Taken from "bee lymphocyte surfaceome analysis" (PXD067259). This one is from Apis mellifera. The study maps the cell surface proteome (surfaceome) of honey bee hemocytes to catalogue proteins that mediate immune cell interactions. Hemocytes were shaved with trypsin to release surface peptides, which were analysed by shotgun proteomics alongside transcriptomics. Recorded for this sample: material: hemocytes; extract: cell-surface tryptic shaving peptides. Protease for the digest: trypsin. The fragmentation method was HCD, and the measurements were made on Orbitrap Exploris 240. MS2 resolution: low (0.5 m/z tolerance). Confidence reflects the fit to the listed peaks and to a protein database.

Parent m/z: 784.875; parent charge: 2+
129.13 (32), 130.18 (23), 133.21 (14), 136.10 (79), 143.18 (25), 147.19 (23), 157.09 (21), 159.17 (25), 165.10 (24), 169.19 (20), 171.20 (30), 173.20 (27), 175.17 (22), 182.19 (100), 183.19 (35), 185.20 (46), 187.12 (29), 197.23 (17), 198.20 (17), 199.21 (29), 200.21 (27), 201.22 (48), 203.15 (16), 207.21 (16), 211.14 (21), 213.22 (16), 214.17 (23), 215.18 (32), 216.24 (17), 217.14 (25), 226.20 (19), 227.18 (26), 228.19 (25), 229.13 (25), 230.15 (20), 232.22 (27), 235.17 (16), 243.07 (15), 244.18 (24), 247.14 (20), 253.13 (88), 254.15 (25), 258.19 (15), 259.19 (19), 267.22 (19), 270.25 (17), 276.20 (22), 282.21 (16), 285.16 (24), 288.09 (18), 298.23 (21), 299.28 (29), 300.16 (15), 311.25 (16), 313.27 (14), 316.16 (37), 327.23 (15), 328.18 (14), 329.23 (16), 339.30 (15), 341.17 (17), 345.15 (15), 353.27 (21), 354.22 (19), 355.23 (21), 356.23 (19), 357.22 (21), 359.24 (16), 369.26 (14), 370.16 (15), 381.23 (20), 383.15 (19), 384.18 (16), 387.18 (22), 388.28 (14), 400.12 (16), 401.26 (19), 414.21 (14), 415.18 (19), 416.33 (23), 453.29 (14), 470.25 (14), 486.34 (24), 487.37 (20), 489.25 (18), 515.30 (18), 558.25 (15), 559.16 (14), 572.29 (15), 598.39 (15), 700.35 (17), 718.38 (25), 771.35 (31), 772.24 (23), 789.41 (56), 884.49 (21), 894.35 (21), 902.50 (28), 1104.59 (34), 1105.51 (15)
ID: SGSAADTQAISDIVAY
Match confidence: very high, 99%
Modifications: none
Formula: C66H105N17O27
Calculated mass: 1567.7366 Da
Bonds covered: 8 of 15
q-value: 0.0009
Protein match: proteasome endopeptidase complex (LOC409831, A0A7M7MRT2)
Neutral mass: 1567.735 Da
Peptide ends: one end was not made by the enzyme
Matched peaks:
immonium Y	136.10
y1	182.19
b3-H2O	214.17
b3	232.22
y2-H2O	235.17
y2	253.13
b4-H2O	285.16
b6	489.25
b7-H2O	572.29
b8-H2O	700.35
b8	718.38
b9-H2O	771.35
b9	789.41
b10-H2O	884.49
b10	902.50
b12	1104.59
b12 isotope	1105.51